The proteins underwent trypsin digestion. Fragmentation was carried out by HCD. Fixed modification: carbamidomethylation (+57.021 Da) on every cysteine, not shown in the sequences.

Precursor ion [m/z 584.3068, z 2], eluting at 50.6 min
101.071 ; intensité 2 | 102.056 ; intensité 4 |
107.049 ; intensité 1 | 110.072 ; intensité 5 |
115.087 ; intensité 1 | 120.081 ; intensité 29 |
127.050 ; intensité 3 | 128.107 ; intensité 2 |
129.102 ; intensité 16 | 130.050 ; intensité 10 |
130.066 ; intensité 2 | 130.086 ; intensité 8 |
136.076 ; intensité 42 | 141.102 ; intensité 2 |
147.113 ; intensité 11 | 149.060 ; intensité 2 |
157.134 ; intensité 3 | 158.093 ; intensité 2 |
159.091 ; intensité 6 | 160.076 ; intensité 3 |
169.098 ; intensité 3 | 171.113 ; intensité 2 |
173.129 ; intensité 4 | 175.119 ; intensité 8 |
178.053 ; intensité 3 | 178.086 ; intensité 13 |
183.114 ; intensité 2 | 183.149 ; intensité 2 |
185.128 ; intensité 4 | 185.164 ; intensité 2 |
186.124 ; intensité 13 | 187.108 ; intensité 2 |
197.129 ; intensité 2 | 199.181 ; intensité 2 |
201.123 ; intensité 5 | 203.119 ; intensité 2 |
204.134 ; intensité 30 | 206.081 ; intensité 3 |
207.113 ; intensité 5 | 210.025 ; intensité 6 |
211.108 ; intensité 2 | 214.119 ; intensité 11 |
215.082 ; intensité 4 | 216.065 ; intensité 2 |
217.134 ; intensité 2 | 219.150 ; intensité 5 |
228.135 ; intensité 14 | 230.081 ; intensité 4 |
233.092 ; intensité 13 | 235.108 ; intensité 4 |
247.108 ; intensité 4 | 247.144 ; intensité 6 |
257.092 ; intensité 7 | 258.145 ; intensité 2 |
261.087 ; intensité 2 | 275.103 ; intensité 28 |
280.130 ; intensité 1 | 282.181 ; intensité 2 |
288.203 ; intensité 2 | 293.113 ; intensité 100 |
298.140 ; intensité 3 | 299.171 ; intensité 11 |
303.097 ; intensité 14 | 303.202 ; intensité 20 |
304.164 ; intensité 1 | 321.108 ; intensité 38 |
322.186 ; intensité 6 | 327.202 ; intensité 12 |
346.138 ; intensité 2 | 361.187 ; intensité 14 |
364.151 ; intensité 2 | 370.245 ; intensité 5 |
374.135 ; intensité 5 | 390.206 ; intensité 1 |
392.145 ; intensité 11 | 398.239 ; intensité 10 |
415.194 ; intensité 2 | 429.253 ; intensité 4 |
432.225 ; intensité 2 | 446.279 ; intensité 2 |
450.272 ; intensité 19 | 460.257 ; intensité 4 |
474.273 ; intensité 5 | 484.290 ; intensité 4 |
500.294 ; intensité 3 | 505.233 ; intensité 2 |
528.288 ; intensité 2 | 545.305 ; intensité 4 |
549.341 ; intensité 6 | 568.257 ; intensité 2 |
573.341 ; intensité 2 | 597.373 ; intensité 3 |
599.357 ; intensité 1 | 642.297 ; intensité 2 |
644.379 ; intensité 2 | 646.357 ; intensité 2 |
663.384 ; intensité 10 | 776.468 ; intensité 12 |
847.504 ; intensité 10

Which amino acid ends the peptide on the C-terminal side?
Lysine [K].

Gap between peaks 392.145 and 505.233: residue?
The gap is 113.088, which matches leucine or isoleucine (L/I), residue mass 113.084.

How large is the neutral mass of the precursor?
That works out to 1166.599 Da: (m/z − 1.00728) × 2.

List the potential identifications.
[Acetyl]-DYALNVFVGK
Confidence: confident

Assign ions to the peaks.
* 147.113 = y1
* 204.134 = y2
* 303.202 = y3
* 450.272 = y4
* 549.341 = y5
* 663.384 = y6
* 776.468 = y7
* 847.504 = y8
* 321.108 = b2
* 392.145 = b3
* 505.233 = b4
* 129.102 = y1-18
* 130.086 = y1-17
* 186.124 = y2-18
* 187.108 = y2-17
* 646.357 = y6-17
* 303.097 = b2-18
* 374.135 = b3-18
* 130.050 = a1
* 293.113 = a2
* 364.151 = a3
* 157.134 = int(AL-28)
* 185.128 = int(AL)
* 207.113 = int(YA-28)
* 214.119 = int(NV)
* 219.150 = int(VF-28)
* 228.135 = int(LN)
* 235.108 = int(YA)
* 247.144 = int(VF)
* 299.171 = int(ALN)
* 304.164 = int(FVG)
* 327.202 = int(LNV)
* 361.187 = int(NVF)
* 398.239 = int(ALNV)
* 460.257 = int(NVFV)
* 474.273 = int(LNVF)
* 120.081 = Imm-F
* 136.076 = Imm-Y

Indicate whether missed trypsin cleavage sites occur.
No site was missed.

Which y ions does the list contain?
y1, y2, y3, y4, y5, y6, y7 and y8.